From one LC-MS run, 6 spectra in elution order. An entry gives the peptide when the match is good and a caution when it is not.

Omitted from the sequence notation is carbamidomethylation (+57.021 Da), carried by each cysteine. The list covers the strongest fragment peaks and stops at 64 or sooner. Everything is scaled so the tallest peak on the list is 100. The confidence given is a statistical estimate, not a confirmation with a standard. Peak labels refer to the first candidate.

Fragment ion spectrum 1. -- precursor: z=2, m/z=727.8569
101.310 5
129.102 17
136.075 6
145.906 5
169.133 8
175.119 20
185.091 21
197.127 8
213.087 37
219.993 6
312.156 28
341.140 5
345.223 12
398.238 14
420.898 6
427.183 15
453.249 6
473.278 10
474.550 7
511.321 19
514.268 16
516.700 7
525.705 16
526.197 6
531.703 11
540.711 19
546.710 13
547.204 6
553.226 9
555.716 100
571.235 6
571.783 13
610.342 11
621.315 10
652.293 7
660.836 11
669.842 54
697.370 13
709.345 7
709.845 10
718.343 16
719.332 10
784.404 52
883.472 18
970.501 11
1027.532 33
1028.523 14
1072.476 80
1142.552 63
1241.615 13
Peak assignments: 175.119: y1 +R; 345.223: y3 +GI; 473.278: y4 +Q; 610.342: y5 +H; 697.370: y6 +S; 784.404: y7 +S; 883.472: y8 +V; 970.501: y9 +S; 1027.532: y10 +G; 514.268: y10(2+); 1142.552: y11 +D; 571.783: y11(2+); 1241.615: y12 +V; 621.315: y12(2+); 669.842: y13(2+) +P; 213.087: b2 +DP; 312.156: b3 +V; 427.183: b4 +D; 571.235: b6 +GS; 660.836: y13-H2O(2+); 553.226: b6-H2O; 652.293: b7-H2O; 185.091: a2; 718.343: prec-H2O(2+); 169.133: internal PV-CO; 197.127: internal PV
Sequence: DPVDGSVSSHQGIR isolated at M+1
Probability correct: 0.99
Alternatives: none close

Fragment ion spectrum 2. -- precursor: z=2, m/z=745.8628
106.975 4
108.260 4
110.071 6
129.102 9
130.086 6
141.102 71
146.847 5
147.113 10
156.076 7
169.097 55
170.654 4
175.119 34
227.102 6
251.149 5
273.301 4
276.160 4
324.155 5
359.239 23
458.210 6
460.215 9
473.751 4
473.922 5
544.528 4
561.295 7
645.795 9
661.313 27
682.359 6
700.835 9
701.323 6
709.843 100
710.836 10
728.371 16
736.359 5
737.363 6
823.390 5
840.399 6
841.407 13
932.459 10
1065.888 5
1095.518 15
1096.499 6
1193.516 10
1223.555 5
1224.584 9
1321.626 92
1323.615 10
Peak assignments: 147.113: y1 +K; 276.160: y2 +E; 561.295: y4 +RE; 932.459: y7 +ELE; 1095.518: y8 +Y; 1224.584: y9 +E; 1321.626: y10 +P; 661.313: y10(2+); 709.843: y11(2+) +P; 169.097: b2 +AP; 129.102: y1-H2O; 130.086: y1-NH3; 700.835: y11-H2O(2+); 701.323: y11-NH3(2+); 141.102: a2; 736.359: prec-H2O(2+); 227.102: internal PE; 324.155: internal PPE
Sequence: APPEYELEREEK isolated at M+1
Probability correct: 0.99
Alternatives: none close

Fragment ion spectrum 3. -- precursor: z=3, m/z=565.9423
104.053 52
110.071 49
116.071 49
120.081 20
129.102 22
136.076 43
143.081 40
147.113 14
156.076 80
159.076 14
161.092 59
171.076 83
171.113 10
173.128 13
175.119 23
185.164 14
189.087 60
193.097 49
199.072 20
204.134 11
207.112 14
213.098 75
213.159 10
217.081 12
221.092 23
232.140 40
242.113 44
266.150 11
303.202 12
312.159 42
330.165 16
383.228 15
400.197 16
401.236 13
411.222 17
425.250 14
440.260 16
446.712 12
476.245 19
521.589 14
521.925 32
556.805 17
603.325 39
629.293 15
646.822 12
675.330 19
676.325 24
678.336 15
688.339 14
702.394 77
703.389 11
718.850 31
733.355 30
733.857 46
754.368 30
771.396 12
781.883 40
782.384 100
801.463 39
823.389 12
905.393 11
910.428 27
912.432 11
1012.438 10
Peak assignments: 156.076: y1 +H; 213.098: y2 +G; 425.250: y4 +IV; 646.822: y12(2+); 675.330: y13(2+) +G; 718.850: y14(2+) +S; 754.368: y15(2+) +A; 189.087: b2 +ST; 171.076: b2-H2O; 242.113: b3-H2O; 733.355: b15-H2O(2+); 733.857: b15-NH3(2+); 161.092: a2; 104.053: Imm-M; 110.071: Imm-H
Sequence: STASGGTAQEHMIIVGH
Probability correct: 0.90
Alternatives: none close

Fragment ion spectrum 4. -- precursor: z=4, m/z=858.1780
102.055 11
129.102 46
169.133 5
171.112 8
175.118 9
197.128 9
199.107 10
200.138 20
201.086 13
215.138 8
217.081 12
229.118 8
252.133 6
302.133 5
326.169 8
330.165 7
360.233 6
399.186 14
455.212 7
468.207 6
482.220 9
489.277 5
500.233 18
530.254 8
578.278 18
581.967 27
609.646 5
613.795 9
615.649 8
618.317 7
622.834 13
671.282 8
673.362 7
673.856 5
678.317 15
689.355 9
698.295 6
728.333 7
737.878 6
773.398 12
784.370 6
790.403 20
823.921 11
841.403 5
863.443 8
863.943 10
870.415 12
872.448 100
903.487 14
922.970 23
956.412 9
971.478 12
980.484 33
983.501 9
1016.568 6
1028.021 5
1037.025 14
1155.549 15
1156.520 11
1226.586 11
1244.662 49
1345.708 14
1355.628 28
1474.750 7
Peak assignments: 175.118: y1 +R; 360.233: y3 +GK; 489.277: y4 +E; 618.317: y5 +E; 689.355: y6 +A; 790.403: y7 +T; 903.487: y8 +L; 1016.568: y9 +L; 1244.662: y11 +PM; 622.834: y11(2+); 1345.708: y12 +T; 673.362: y12(2+); 1474.750: y13 +E; 737.878: y13(2+); 773.398: y14(2+) +A; 823.921: y15(2+) +T; 872.448: y16(2+) +P; 581.967: y16(3+); 922.970: y17(2+) +T; 615.649: y17(3+); 980.484: y18(2+) +D; 1037.025: y19(2+) +I; 200.138: b2 +AK; 870.415: b8; 983.501: b9 +L; 1155.549: b11 +GD; 578.278: b11(2+); 1226.586: b12 +A; 613.795: b12(2+); 1355.628: b13 +E; 678.317: b13(2+); 863.443: y16-H2O(2+); 971.478: y18-H2O(2+); 1028.021: y19-H2O(2+); 169.133: internal PV-CO; 171.112: internal LG; 197.128: internal PV; 199.107: internal TP; 201.086: internal AE; 215.138: internal LT; 217.081: internal TD; 229.118: internal VE; 302.133: internal TAE; 326.169: internal PVE; 330.165: internal TDL; 399.186: internal PTAE; 455.212: internal PVEE; 500.233: internal PTAET; 671.282: internal PVEETD; 102.055: Imm-E; 863.943: y16-H2O(2+) M+1
Sequence: AKPVEETDLGDAEIDTPTAETPMLLTAEEGKR isolated at M+2
Probability correct: 0.99
Alternatives: none close

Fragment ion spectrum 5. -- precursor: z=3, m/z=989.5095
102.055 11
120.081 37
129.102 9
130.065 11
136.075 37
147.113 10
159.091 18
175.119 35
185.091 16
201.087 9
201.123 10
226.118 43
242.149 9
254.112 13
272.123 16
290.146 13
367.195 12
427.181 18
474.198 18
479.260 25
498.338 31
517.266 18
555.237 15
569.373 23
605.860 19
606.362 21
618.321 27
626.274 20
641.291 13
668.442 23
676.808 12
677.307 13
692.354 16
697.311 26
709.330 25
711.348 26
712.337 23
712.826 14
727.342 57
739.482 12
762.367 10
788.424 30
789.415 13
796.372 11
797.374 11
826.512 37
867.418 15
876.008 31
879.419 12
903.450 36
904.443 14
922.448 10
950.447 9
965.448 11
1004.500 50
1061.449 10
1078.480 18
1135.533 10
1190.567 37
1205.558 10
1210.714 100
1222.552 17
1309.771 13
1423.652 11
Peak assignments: 175.119: y1 +R; 498.338: y4 +PIL; 569.373: y5 +A; 668.442: y6 +V; 739.482: y7 +A; 826.512: y8 +S; 1210.714: y12; 605.860: y12(2+); 1309.771: y13 +V; 1078.480: b10; 1061.449: b10-NH3; 242.149: internal AVA; 254.112: internal PSS-H2O; 272.123: internal PSS; 102.055: Imm-E; 120.081: Imm-F; 606.362: y12(2+) M+1
Sequence: TFTTANNNDVFDSEVVPSSLSAVAPILR isolated at M+2
Probability correct: 0.90
Alternatives: none close

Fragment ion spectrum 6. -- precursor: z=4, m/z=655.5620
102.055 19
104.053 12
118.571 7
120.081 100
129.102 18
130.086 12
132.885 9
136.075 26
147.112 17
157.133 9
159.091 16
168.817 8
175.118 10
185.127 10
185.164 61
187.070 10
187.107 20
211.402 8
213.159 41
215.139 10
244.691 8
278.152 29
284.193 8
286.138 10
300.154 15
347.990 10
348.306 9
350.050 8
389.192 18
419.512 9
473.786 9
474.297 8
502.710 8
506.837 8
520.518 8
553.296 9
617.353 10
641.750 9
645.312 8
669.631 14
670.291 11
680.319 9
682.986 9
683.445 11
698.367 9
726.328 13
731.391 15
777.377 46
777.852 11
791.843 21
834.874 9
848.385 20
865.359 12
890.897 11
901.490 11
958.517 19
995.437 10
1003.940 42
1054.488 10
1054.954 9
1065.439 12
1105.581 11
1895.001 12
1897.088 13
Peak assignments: 147.112: y1 +K; 278.152: y2 +M; 680.319: y6; 777.377: y7 +P; 389.192: y7(2+); 890.897: y16(2+); 1003.940: y18(2+) +PE; 213.159: b2 +VL; 284.193: b3 +A; 129.102: y1-H2O; 130.086: y1-NH3; 995.437: y18-NH3(2+); 185.164: a2; 157.133: internal LA-CO; 185.127: internal LA; 187.070: internal AD; 215.139: internal LT; 300.154: internal LAD; 102.055: Imm-E; 104.053: Imm-M; 120.081: Imm-F
Sequence: VLADLTPESTLESGMLFPSISDMK + a potassium ion in place of a proton (+37.956 Da) (site open)
Probability correct: 0.40
Alternatives: none close

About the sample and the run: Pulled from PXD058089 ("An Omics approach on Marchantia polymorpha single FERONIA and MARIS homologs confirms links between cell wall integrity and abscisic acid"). The sample derives from Marchantia polymorpha. The enzyme used for digestion was trypsin. Tandem mass spectra were obtained on Q Exactive Plus by means of HCD fragmentation.